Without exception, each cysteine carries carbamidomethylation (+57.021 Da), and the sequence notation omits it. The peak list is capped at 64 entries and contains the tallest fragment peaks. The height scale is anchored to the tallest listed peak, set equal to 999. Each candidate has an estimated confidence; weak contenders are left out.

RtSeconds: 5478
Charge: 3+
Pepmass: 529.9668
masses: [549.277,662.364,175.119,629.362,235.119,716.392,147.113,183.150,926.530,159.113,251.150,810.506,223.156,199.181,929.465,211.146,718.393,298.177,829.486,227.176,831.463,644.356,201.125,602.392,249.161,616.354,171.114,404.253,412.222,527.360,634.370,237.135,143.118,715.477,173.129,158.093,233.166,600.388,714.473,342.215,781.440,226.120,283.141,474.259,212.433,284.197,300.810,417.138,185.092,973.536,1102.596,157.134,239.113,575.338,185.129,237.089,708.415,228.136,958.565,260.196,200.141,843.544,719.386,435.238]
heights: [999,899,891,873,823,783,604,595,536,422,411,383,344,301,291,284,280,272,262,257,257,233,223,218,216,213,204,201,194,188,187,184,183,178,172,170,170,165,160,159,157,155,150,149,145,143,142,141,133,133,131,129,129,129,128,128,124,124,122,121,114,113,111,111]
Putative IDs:
  HPSLNIPLSPQGTVK (prob. 99%)
Chemical formula: C71H118N20O21 | Monoisotopic mass: 1586.8780 Da | Share of listed intensity explained: 41% | Bond coverage: 9 of 14 | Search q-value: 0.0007 | Taxon: Rattus norvegicus | Observed mass: 1586.879 Da | Order not fixed by the main ion series: H1-P2, S3-L4, P10-Q11, G12-V14
Peak assignments: y1 at 147.113, y4 at 404.253, y6 at 629.362, y7 at 716.392, y8 at 829.486, y9 at 926.530, b2 at 235.119, b4 at 435.238, b5 at 549.277, b6 at 662.364, b6-H2O at 644.356, a6 at 634.370, internal PQG at 283.141, internal PSL at 298.177, internal PSLN at 412.222

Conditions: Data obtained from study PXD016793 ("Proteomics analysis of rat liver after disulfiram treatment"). The material is from Rattus norvegicus. Conditions of this sample: strain: Sprague-Dawley; material: liver; treatment: disulfiram; dose: 100 mg/kg body weight; medium: standard diet; time: 12 weeks. Proteolytic enzyme: trypsin. The spectra come from Q Exactive, and fragmentation was by HCD.